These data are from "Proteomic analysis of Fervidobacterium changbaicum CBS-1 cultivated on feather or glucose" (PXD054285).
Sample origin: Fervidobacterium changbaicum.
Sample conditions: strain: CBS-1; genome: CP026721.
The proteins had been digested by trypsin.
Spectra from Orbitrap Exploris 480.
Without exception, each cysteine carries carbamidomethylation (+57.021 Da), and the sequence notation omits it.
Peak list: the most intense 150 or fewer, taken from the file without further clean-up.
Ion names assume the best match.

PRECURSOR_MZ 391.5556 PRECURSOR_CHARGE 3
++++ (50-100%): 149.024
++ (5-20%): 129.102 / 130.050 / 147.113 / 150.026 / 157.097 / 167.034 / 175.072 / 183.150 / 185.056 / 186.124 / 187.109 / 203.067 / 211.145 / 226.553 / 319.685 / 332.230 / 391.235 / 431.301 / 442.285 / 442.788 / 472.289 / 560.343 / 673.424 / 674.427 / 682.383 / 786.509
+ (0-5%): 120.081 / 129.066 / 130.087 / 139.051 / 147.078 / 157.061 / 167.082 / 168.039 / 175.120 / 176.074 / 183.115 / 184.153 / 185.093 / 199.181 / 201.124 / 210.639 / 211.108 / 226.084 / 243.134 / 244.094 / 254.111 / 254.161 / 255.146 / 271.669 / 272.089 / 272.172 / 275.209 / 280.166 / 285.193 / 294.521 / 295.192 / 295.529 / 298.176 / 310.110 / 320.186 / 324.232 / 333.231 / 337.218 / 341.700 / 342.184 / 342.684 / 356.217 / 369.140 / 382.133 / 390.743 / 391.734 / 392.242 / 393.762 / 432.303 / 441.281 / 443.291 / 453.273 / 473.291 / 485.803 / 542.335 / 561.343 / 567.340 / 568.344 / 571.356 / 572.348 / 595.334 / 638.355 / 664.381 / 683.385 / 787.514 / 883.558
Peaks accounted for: [(147.11, "y1"), (275.21, "y2"), (332.23, "y3"), (431.30, "y4"), (560.34, "y5"), (673.42, "y6"), (337.22, "y6++"), (786.51, "y7"), (393.76, "y7++"), (883.56, "y8"), (442.29, "y8++"), (295.19, "y8+++"), (485.80, "y9++"), (203.07, "b2"), (129.10, "y1-H2O"), (130.09, "y1-NH3"), (542.34, "y5-H2O"), (271.67, "y5-H2O++"), (185.06, "b2-H2O"), (272.09, "b3-H2O"), (369.14, "b4-H2O"), (175.07, "a2"), (280.17, "internal SPL-H2O"), (285.19, "internal VGK"), (298.18, "internal SPL"), (324.23, "internal PLL"), (356.22, "internal LLE"), (453.27, "internal PLLE"), (176.07, "a2 isotope"), (295.53, "y8+++ isotope"), (333.23, "y3 isotope"), (432.30, "y4 isotope"), (442.79, "y8++ isotope"), (443.29, "y8++ 2nd isotope"), (561.34, "y5 isotope"), (674.43, "y6 isotope"), (787.51, "y7 isotope")]
Suggested sequence: DSSPLLEVGKK
Confidence in the match: high, 99%
Modifications: none | Formula: C51H89N13O18 | Calculated monoisotopic mass: 1171.6449 Da | Precursor error: +0.1 ppm | Explained intensity: 37% | Backbone bonds with an ion: 9 of 10 | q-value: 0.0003 | Neutral mass: 1171.645 Da | Order taken from the database: D1-S2